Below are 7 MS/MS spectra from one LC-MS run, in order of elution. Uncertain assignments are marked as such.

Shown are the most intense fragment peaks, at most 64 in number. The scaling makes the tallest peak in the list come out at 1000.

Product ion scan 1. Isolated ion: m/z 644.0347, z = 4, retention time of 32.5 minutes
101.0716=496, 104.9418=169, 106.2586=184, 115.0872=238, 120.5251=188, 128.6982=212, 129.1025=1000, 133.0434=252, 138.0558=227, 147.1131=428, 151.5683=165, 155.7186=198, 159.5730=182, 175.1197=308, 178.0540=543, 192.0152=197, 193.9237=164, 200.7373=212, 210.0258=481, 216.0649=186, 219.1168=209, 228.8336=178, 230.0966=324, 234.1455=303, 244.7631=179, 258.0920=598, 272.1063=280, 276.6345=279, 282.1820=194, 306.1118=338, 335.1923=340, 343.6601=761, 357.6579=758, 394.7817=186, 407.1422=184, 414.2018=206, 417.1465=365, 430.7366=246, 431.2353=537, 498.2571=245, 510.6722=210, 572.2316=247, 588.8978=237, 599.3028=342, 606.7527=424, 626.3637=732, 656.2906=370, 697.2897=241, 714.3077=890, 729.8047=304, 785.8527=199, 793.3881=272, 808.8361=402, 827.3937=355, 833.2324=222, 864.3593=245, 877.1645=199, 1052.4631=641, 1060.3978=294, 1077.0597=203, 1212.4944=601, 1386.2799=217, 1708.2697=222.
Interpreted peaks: 101.0716 is immonium Q; 129.1025 is y1-H2O; 133.0434 is a1; 147.1131 is y1; 234.1455 is y2; 272.1063 is b2-NH3; 282.1820 is int(PAI); 306.1118 is int(SAM(ox)); 335.1923 is y3; 357.6579 is b6++; 407.1422 is int(M(ox)VC(cam)); 414.2018 is b7++; 498.2571 is y4; 599.3028 is y5; 606.7527 is y11++; 656.2906 is y12++; 697.2897 is b6-NH3; 714.3077 is b6; 729.8047 is y13++; 793.3881 is y7; 808.8361 is y15++; 827.3937 is b7; 864.3593 is y16-NH3++; 1052.4631 is y10; 1212.4944 is y11
Putative IDs:
1) C(cam)KPC(cam)PAIQSAM(ox)VC(cam)GSDGHTYTSK with an M+2 precursor 0.99
Backbone bonds with an ion: 13 of 22
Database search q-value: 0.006

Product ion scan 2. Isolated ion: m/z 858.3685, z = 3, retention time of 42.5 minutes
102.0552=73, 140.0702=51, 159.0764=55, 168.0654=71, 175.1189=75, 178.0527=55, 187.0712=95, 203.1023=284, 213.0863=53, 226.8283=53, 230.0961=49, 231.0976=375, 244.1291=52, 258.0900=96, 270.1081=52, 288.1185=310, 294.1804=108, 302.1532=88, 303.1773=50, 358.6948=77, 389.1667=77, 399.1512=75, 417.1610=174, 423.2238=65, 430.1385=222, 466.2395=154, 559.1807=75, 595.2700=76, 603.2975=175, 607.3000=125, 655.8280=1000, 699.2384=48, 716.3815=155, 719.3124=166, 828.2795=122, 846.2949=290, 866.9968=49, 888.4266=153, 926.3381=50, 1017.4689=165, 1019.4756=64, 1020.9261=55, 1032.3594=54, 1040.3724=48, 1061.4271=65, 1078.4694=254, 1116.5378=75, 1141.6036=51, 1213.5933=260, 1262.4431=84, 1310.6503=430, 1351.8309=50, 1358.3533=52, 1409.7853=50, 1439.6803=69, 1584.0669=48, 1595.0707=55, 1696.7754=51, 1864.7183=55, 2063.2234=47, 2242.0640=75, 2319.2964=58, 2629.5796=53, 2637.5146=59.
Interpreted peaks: 102.0552 is immonium E; 159.0764 is int(GT); 175.1189 is y1; 187.0712 is int(EG); 203.1023 is a2; 213.0863 is b2-H2O; 230.0961 is int(PC(cam)-CO); 231.0976 is b2; 258.0900 is int(PC(cam)); 270.1081 is b3-H2O; 288.1185 is b3; 294.1804 is int(PPV); 302.1532 is y4++; 303.1773 is y2; 358.6948 is y5++; 389.1667 is a4; 399.1512 is b4-H2O; 417.1610 is b4; 423.2238 is int(EPPV); 430.1385 is int(PC(cam)GD); 466.2395 is y3; 559.1807 is int(PC(cam)GDE); 595.2700 is int(PPVEGD); 603.2975 is y4; 607.3000 is y10++; 655.8280 is y11++; 716.3815 is y5; 828.2795 is b8-H2O; 846.2949 is b8; 888.4266 is y7; 1017.4689 is y8; 1020.9261 is y18-H2O++; 1032.3594 is b10; 1078.4694 is y19++; 1116.5378 is y9; 1213.5933 is y10; 1262.4431 is b12; 1310.6503 is y11; 1439.6803 is y12
Putative IDs:
1) TEGEPC(cam)GDEGTEPPVEGDIHYQR with an M+1 precursor 0.99
Backbone bonds with an ion: 16 of 22
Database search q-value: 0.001

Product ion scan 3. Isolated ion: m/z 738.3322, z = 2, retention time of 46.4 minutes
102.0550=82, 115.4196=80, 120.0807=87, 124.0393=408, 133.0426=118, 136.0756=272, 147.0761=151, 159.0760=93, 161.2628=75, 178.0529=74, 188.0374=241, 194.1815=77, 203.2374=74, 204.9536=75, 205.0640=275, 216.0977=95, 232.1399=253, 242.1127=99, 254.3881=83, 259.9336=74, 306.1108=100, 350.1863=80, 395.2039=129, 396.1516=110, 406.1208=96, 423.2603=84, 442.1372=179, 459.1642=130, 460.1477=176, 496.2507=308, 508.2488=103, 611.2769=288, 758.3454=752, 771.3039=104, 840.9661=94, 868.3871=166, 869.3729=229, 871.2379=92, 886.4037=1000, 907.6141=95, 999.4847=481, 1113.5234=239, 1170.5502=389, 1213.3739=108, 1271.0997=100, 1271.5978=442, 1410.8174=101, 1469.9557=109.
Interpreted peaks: 120.0807 is immonium F; 136.0756 is immonium Y; 159.0760 is int(TG); 205.0640 is b2; 232.1399 is y2; 242.1127 is b3-CH4SO; 306.1108 is b3; 395.2039 is y3; 459.1642 is b5-H2O; 460.1477 is b5-NH3; 496.2507 is y4; 611.2769 is y5; 758.3454 is y6; 868.3871 is y7-H2O; 869.3729 is y7-NH3; 886.4037 is y7; 999.4847 is y8; 1113.5234 is y9; 1170.5502 is y10; 1271.5978 is y11
Putative IDs:
1) GM(ox)TGNIQFDTYGR 0.99
Backbone bonds with an ion: 10 of 12
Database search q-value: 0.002

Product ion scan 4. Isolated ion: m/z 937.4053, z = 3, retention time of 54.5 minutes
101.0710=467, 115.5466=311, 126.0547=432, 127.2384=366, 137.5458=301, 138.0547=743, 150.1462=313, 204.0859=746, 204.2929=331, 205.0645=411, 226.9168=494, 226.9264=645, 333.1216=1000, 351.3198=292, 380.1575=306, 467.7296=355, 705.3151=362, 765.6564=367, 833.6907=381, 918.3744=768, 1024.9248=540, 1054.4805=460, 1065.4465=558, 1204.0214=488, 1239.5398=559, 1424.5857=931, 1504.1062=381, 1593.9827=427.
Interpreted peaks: 101.0710 is immonium Q; 205.0645 is b2; 333.1216 is b3; 918.3744 is y8; 1024.9248 is y18++; 1065.4465 is y9; 1204.0214 is y22++; 1239.5398 is y23++; 1424.5857 is y12
Putative IDs:
1) M(ox)GQAGSTISNSHAQPFDFPDDN(deam)QNSK 0.40
2) M(ox)GQAGSTISNSHAQPFDFPDDNQN(deam)SK 0.20
3) M(ox)GQAGSTISNSHAQPFDFPDDNQ(deam)NSK 0.05

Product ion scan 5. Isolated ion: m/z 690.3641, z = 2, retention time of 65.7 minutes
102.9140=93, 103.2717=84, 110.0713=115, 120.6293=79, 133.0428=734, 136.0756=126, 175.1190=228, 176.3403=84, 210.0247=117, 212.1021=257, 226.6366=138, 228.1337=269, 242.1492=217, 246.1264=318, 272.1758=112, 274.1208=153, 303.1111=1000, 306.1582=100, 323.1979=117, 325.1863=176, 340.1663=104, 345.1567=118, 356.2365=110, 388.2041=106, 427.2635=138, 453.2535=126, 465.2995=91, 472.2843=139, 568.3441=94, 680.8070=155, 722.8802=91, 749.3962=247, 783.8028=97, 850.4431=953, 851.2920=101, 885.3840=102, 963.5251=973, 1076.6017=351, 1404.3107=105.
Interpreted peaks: 133.0428 is immonium C(cam); 175.1190 is y1; 246.1264 is int(C(cam)I-CO); 274.1208 is int(C(cam)I); 303.1111 is b3; 306.1582 is y2; 345.1567 is int(AC(cam)I); 749.3962 is y6; 850.4431 is y7; 963.5251 is y8; 1076.6017 is y9
Putative IDs:
1) AAC(cam)ILTTQTLMR with an M+1 precursor 0.99
Backbone bonds with an ion: 6 of 11
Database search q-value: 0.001

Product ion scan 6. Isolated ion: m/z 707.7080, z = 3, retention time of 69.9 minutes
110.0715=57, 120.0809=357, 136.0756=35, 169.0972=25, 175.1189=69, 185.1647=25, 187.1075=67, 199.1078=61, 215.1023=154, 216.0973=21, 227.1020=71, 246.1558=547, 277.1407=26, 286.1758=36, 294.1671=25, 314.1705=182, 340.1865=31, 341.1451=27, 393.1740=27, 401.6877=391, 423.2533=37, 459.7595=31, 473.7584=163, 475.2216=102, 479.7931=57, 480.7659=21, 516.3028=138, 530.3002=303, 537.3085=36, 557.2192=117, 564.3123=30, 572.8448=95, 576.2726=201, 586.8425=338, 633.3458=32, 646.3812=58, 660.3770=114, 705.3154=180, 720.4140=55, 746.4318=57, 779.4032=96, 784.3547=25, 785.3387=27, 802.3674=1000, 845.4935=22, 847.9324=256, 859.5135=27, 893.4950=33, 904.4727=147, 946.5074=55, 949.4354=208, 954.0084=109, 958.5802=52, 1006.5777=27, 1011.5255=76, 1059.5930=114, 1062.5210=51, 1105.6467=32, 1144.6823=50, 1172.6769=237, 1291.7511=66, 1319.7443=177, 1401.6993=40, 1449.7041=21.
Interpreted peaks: 110.0715 is immonium H; 120.0809 is immonium F; 175.1189 is y1; 187.1075 is a2; 199.1078 is int(PE-CO); 215.1023 is b2; 216.0973 is int(NT); 227.1020 is int(PE); 246.1558 is y2; 286.1758 is a3; 294.1671 is int(HR); 314.1705 is b3; 340.1865 is int(PEL); 341.1451 is int(PEN); 393.1740 is y7-NH3++; 401.6877 is y7++; 473.7584 is b8++; 475.2216 is y8++; 530.3002 is b9++; 557.2192 is int(PENTD); 564.3123 is b5; 576.2726 is y5; 586.8425 is b10++; 660.3770 is b11++; 705.3154 is y6; 720.4140 is b6; 779.4032 is y13++; 784.3547 is y7-H2O; 785.3387 is y7-NH3; 802.3674 is y7; 847.9324 is y14++; 904.4727 is y15++; 946.5074 is b8; 949.4354 is y8; 954.0084 is y16++; 1011.5255 is y17++; 1059.5930 is b9; 1062.5210 is y9; 1144.6823 is a10; 1172.6769 is b10; 1291.7511 is a11; 1319.7443 is b11; 1401.6993 is y12
Putative IDs:
1) VDVLHRPELLFPENTDAR 0.99
Backbone bonds with an ion: 14 of 17
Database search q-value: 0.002

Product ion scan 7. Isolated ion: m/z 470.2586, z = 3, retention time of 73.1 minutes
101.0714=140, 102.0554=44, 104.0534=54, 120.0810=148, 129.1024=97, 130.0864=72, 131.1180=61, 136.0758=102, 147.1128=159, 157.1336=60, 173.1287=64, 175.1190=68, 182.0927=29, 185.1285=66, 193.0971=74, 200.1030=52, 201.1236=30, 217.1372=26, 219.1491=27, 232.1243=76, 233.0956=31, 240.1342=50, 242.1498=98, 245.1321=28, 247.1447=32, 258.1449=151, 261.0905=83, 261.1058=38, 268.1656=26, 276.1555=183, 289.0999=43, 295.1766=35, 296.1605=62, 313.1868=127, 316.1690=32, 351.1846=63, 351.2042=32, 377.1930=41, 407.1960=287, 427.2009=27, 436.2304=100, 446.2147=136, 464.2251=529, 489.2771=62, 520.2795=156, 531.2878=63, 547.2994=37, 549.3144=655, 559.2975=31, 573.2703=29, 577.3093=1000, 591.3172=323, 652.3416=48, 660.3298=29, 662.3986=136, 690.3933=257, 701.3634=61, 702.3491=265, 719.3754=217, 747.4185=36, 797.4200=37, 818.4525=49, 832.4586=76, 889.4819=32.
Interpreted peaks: 101.0714 is immonium Q; 102.0554 is immonium E; 104.0534 is immonium M; 129.1024 is y1-H2O; 130.0864 is y1-NH3; 136.0758 is immonium Y; 147.1128 is y1; 157.1336 is int(AI-CO); 173.1287 is int(SI-CO); 185.1285 is int(AI); 200.1030 is int(QA); 201.1236 is int(SI); 217.1372 is int(IM-CO); 233.0956 is int(ME-CO); 242.1498 is int(LQ); 245.1321 is int(IM); 258.1449 is y2-H2O; 261.0905 is int(ME); 276.1555 is y2; 296.1605 is y5++; 313.1868 is int(LQA); 316.1690 is int(AIM); 351.1846 is y6-H2O++; 377.1930 is b3; 407.1960 is y3; 436.2304 is a4; 446.2147 is b4-H2O; 464.2251 is b4; 520.2795 is y4; 549.3144 is a5; 559.2975 is b5-H2O; 577.3093 is b5; 591.3172 is y5; 662.3986 is a6; 690.3933 is b6; 701.3634 is y6-H2O; 702.3491 is y6-NH3; 719.3754 is y6; 818.4525 is b7; 832.4586 is y7; 889.4819 is b8
Putative IDs:
1) RGYSILQAIMEK 0.99
Backbone bonds with an ion: 9 of 11
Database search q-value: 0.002

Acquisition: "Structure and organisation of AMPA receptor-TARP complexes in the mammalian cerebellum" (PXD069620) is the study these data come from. This one is from Sus scrofa domesticus. Conditions of this sample: material: cerebellar synaptosome AMPA receptor complexes; treatment: GluA4 nanobody (Nb74) pull-down. Proteolytic enzyme: trypsin. How were the spectra acquired? On Q Exactive Plus, using HCD.